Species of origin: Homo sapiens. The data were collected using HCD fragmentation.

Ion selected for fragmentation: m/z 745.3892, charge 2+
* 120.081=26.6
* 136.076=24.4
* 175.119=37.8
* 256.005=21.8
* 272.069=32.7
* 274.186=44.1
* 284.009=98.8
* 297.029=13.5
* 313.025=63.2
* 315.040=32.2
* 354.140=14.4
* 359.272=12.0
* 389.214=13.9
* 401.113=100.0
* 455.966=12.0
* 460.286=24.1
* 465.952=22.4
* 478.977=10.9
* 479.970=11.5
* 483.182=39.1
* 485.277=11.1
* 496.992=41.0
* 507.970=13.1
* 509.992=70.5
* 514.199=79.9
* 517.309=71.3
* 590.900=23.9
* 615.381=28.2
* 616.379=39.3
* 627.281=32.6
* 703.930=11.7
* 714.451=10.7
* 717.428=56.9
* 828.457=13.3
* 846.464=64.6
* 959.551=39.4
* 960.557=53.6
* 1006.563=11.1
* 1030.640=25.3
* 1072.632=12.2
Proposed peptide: C(cam)QELLETVGTLAR
Confidence in the match: probable
PTMs: carbamidomethylation on C1; Theoretical neutral mass: 1488.7606 Da; Error: +2.2 ppm; Matched intensity: 44%; Bonds covered: 8 of 12; Taxon: Homo sapiens; Precursor neutral mass: 1488.764 Da
Annotation:
175.119 → y_1
272.069 → b_2-NH3
401.113 → b_3-NH3
460.286 → y_4
514.199 → b_4-NH3
517.309 → y_5
616.379 → y_6
627.281 → b_5-NH3
717.428 → y_7
828.457 → y_8-H2O
846.464 → y_8
959.551 → y_9
1072.632 → y_10